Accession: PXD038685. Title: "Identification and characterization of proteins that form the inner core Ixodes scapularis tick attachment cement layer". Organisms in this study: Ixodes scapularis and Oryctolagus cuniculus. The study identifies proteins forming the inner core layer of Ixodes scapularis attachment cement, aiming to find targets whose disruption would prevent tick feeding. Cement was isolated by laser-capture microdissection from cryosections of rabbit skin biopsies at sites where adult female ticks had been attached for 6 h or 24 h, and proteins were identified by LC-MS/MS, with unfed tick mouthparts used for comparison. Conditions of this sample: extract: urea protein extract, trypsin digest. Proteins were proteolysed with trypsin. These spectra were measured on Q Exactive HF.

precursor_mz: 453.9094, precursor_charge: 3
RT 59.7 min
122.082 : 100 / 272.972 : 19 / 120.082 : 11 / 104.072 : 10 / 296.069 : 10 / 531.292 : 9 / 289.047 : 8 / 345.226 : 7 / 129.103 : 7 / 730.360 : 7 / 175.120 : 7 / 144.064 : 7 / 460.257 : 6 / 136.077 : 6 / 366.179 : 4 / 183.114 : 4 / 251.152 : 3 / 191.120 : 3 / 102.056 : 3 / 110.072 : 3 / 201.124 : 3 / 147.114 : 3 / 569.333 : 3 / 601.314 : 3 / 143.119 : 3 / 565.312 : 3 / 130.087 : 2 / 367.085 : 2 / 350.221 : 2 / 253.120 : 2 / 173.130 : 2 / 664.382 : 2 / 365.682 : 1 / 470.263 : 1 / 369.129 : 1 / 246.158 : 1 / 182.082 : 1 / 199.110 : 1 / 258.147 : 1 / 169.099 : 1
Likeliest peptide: FARPEEVADVAR
P(correct): 99%
Next best: none close
Mods: none; Theoretical neutral mass: 1358.6943 Da; Share of listed intensity explained: 22%; Bonds covered: 7 of 11; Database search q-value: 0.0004; Neutral mass: 1358.706 Da; Residues whose order the peaks leave open: F1-E5
Fragment matches: 120.082: Imm-F | 531.292: y_5 | 345.226: y_3 | 730.360: b_6 | 175.120: y_1 | 460.257: y_4 | 191.120: a_2 | 102.056: Imm-E | 601.314: b_5 | 365.682: b_6 2+ | 246.158: y_2